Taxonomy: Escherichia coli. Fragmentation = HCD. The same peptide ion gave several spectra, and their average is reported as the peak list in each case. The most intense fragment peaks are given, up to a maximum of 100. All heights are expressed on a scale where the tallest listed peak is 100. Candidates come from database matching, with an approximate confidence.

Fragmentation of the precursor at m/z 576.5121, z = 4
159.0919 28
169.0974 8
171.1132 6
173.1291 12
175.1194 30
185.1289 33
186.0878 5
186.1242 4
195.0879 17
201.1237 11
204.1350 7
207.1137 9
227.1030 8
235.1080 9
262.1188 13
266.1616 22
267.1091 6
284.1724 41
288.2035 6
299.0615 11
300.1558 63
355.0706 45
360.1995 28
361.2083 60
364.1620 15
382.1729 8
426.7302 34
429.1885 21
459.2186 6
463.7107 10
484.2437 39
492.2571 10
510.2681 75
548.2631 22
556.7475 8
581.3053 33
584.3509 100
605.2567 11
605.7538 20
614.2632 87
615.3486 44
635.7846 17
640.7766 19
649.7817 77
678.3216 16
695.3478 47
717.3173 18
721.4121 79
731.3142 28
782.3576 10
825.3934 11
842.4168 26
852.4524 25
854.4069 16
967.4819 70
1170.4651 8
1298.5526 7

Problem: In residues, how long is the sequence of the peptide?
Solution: Length: 20 residues.

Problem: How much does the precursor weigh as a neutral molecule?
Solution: 2302.019 Da, where the mass equals 4 times (m/z − 1.00728).

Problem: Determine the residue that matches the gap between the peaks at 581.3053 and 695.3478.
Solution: The gap is 114.0425, which matches asparagine (N), residue mass 114.0429.

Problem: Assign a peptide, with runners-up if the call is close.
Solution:
  KGSGEWHGSWDAYFNAPEHK, very high, 99%

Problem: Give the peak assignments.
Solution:
- immonium W, 159.0919
- b2-NH3, 169.0974
- b2, 186.1242
- y3(2+), 207.1137
- y2-H2O, 266.1616
- y2, 284.1724
- internal PEH, 364.1620
- internal AYF, 382.1729
- b5, 459.2186
- b9(2+), 463.7107
- y4-H2O, 492.2571
- y4, 510.2681
- b10(2+), 556.7475
- y5, 581.3053
- b11-H2O(2+), 605.2567
- b11-NH3(2+), 605.7538
- b11(2+), 614.2632
- b12-H2O(2+), 640.7766
- b12(2+), 649.7817
- y6-NH3, 678.3216
- y6, 695.3478
- b13(2+), 731.3142
- b7, 782.3576
- y7-NH3, 825.3934
- y7, 842.4168
- b12, 1298.5526

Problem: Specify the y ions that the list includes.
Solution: y2, y3, y4, y5, y6 and y7.

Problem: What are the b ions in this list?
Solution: b2, b5, b7, b9, b10, b11, b12 and b13.